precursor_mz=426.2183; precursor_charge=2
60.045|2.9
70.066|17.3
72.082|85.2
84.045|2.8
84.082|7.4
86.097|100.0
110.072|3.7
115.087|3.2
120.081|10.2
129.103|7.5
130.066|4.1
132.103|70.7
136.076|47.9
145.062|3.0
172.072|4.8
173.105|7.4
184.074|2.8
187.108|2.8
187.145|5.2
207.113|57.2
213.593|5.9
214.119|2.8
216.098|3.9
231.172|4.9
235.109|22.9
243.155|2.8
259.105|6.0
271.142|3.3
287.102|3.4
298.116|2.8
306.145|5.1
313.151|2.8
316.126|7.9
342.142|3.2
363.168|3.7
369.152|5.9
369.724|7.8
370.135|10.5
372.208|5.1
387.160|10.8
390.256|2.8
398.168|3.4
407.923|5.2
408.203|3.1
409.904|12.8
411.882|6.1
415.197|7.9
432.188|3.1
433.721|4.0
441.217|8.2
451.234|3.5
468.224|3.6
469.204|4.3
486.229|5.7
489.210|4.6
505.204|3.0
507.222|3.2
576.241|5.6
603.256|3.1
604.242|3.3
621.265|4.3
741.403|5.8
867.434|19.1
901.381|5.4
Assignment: AYAGSGNVL
Probability correct: 99%
Calculated monoisotopic mass: 850.4185 Da | Explained intensity: 65% | Bond coverage: 6 of 8 | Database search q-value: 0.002 | From protein: 26S proteasome non-ATPase regulatory subunit 2 (PSMD2, Q13200) | Location: 599-607 | Species: Homo sapiens
Ion assignments:
60.045|2.9 (imm S)
70.066|17.3 (?)
72.082|85.2 (imm V)
84.045|2.8 (?)
84.082|7.4 (?)
86.097|100.0 (imm L/I)
110.072|3.7 (?)
115.087|3.2 (?)
120.081|10.2 (?)
129.103|7.5 (?)
130.066|4.1 (?)
132.103|70.7 (y1)
136.076|47.9 (imm Y)
145.062|3.0 (int(GS))
172.072|4.8 (int(GN))
173.105|7.4 (?)
184.074|2.8 (?)
187.108|2.8 (?)
187.145|5.2 (?)
207.113|57.2 (a2)
213.593|5.9 (?)
214.119|2.8 (int(NV))
216.098|3.9 (int(AGS))
231.172|4.9 (y2)
235.109|22.9 (b2)
243.155|2.8 (?)
259.105|6.0 (int(SGN))
271.142|3.3 (int(GNV))
287.102|3.4 (?)
298.116|2.8 (?)
306.145|5.1 (b3)
313.151|2.8 (?)
316.126|7.9 (int(GSGN))
342.142|3.2 (?)
363.168|3.7 (b4)
369.152|5.9 (?)
369.724|7.8 (?)
370.135|10.5 (?)
372.208|5.1 (?)
387.160|10.8 (?)
390.256|2.8 (?)
398.168|3.4 (?)
407.923|5.2 (?)
408.203|3.1 (?)
409.904|12.8 (?)
411.882|6.1 (?)
415.197|7.9 (?)
432.188|3.1 (b5-H2O)
433.721|4.0 (?)
441.217|8.2 (?)
451.234|3.5 (?)
468.224|3.6 (?)
469.204|4.3 (?)
486.229|5.7 (?)
489.210|4.6 (b6-H2O)
505.204|3.0 (?)
507.222|3.2 (b6)
576.241|5.6 (?)
603.256|3.1 (b7-H2O)
604.242|3.3 (b7-NH3)
621.265|4.3 (b7)
741.403|5.8 (?)
867.434|19.1 (?)
901.381|5.4 (?)

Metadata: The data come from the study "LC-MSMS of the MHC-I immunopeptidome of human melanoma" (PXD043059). The sample material stems from Homo sapiens. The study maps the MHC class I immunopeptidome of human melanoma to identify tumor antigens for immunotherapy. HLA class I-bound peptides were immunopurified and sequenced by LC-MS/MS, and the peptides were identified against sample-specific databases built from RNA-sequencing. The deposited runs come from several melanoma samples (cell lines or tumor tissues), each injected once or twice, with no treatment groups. Conditions of this sample: extract: MHC class I immunoprecipitated peptides. Digestion enzyme: none used. Acquisition was done on orbitrap.